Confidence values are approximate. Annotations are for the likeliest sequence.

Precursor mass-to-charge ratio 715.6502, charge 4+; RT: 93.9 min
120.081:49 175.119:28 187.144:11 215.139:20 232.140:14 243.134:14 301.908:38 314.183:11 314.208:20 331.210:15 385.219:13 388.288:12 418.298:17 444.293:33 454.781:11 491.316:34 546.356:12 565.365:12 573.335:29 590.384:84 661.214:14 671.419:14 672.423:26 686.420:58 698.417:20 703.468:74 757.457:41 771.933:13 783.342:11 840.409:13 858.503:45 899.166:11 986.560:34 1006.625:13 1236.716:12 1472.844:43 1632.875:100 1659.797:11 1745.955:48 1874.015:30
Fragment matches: 175.119 is y1+, 232.140 is y2+, 331.210 is y3+, 444.293 is y4+, 573.335 is y5+, 686.420 is y6+, 757.457 is y7+, 858.503 is y8+, 986.560 is y9+, 491.316 is b2+, 590.384 is b3+, 703.468 is b4+, 1006.625 is b7+, 1236.716 is b9+, 1472.844 is b11+, 1632.875 is b12+, 1745.955 is b13+, 1874.015 is b14+, 314.183 is y3-NH3+, 215.139 is LE-CO internal, 243.134 is LE internal, 120.081 is immonium F
Potential peptides:
- (+304.21)-SVVLFGVETHVC(+57.02)IQQTALELVGR (0.99)
Mods: a TMTpro tag on the N-terminus and carbamidomethylation on C12
Theoretical neutral mass: 2858.5649 Da
Explained intensity: 75%
Residues the ladder does not order: S1-V2, F5-V7, E8-T9, H10-V11

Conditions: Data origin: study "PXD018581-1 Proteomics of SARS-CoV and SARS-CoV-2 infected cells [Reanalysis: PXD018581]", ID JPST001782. Sample conditions: organism: Homo sapiens; strain: H1299; material: cells. Protease: trypsin. Instrument: Q Exactive HF-X.